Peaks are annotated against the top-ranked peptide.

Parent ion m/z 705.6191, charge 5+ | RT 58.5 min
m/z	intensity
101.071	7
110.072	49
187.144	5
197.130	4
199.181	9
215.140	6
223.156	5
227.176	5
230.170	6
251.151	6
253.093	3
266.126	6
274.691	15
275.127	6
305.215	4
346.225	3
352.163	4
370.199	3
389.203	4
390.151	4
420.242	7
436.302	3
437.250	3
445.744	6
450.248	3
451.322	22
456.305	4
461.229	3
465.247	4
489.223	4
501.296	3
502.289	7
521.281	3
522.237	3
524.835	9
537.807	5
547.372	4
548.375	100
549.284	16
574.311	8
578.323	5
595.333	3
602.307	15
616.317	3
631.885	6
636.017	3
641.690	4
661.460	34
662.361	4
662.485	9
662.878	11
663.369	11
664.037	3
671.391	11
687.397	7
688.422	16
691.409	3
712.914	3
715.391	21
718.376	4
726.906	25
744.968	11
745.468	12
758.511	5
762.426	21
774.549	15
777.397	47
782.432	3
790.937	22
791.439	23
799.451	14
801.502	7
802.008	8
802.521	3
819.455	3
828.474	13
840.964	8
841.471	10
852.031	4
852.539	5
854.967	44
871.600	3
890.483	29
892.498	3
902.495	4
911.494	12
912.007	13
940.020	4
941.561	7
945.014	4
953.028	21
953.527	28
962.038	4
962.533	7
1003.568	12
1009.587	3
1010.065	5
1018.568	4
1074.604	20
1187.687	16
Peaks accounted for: 451.322 y1+ +K(tmtpro); 548.375 y2+ +P; 274.691 y2++; 661.460 y3+ +L; 774.549 y4+ +I; 456.305 y5++ +H; 524.835 y6++ +H; 631.885 y8++ +VD; 688.422 y9++ +L; 744.968 y10++ +I; 801.502 y11++ +L; 852.031 y12++ +T; 420.242 b1+ +(tmtpro)-D; 549.284 b2+ +E; 777.397 b4+ +ID; 890.483 b5+ +L; 1003.568 b6+ +L; 1074.604 b7+ +A; 1187.687 b8+ +L; 662.878 b9++ +H; 726.906 b10++ +Q; 762.426 b11++ +A; 790.937 b12++ +G; 854.967 b13++ +Q; 962.038 b15++ +LT; 1018.568 b16++ +L; 902.495 b14-H2O++; 953.028 b15-H2O++; 953.527 b15-NH3++; 1010.065 b16-NH3++; 187.144 int. LT-CO; 197.130 int. LT-H2O; 199.181 int. LL-CO; 215.140 int. LT; 223.156 int. LH-CO; 227.176 int. LL; 251.151 int. LH; 253.093 int. DH; 266.126 int. HQ; 275.127 int. HH; 352.163 int. VDH; 390.151 int. DHH; 450.248 int. ALHQ; 465.247 int. LVDH; 489.223 int. VDHH; 501.296 int. HHIL; 101.071 imm(Q); 110.072 imm(H); 305.215 cleaved tag; 745.468 y10++ iso1; 791.439 b12++ iso1; 802.008 y11++ iso1; 852.539 y12++ iso1; 962.533 b15++ iso1
Sequences that fit: {"(tmtpro)-DEIDLLALHQAGQLTLILVDHHILPK(tmtpro)": "99%"}
PTMs: a TMTpro tag on the N-terminus and a TMTpro tag on K26
Theoretical neutral mass: 3523.0423 Da
Precursor mass error: +4.8 ppm
Intensity explained: 74%
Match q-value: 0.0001
Taxon: Mus musculus
Precursor neutral mass: 3523.059 Da

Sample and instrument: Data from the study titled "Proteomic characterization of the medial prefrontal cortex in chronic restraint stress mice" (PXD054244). The sample was obtained from Mus musculus. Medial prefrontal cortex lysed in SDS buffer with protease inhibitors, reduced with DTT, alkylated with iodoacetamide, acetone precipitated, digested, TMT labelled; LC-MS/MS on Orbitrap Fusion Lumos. Conditions of this sample: material: medial prefrontal cortex. Proteins were proteolysed with trypsin. Which instrument? Orbitrap Fusion Lumos.